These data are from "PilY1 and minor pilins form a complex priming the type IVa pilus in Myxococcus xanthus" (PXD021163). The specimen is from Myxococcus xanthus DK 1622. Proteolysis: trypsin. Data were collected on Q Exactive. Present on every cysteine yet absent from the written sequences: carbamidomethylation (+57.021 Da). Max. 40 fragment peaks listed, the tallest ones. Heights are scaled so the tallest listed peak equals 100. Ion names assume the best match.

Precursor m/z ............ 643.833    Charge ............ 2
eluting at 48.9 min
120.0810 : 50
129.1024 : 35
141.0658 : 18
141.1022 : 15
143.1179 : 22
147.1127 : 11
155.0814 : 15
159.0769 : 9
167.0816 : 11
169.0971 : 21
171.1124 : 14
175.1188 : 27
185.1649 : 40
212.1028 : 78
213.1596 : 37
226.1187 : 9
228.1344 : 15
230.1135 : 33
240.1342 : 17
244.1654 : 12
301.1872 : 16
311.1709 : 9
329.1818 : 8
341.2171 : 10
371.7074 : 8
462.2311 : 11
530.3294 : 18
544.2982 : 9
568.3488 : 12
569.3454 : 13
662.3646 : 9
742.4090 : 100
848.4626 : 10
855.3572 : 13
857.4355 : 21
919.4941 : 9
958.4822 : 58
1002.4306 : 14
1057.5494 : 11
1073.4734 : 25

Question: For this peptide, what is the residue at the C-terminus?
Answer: Arginine, R.

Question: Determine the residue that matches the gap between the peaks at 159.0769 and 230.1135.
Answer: The residue mass of alanine (A) is 71.0371, which matches the gap of 71.0366.

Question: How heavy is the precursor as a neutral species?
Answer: Neutral mass: 1285.651 Da; formula: (m/z − 1.00728) × 2.

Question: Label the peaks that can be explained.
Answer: 175.12 y(1), 530.33 y(4), 742.41 y(6), 371.71 y(6)++, 857.44 y(7), 958.48 y(8), 1057.55 y(9), 159.08 b(2), 230.11 b(3), 329.18 b(4), 141.07 b(2)-H2O, 212.10 b(3)-H2O, 311.17 b(4)-H2O, 301.19 a(4), 143.12 int. AV-CO, 171.11 int. AV

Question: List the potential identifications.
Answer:
* GTAVTDPDELIR (secure)

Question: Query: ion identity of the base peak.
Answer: It is y(6) at m/z 742.4090: the last 6 residues (PDELIR), charge 1+.

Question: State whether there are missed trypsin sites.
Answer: Zero.

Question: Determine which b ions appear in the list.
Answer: b2, b3 and b4.

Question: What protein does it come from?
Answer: Uncharacterized protein (MXAN_4677, Q1D3D0), residues 177 to 188.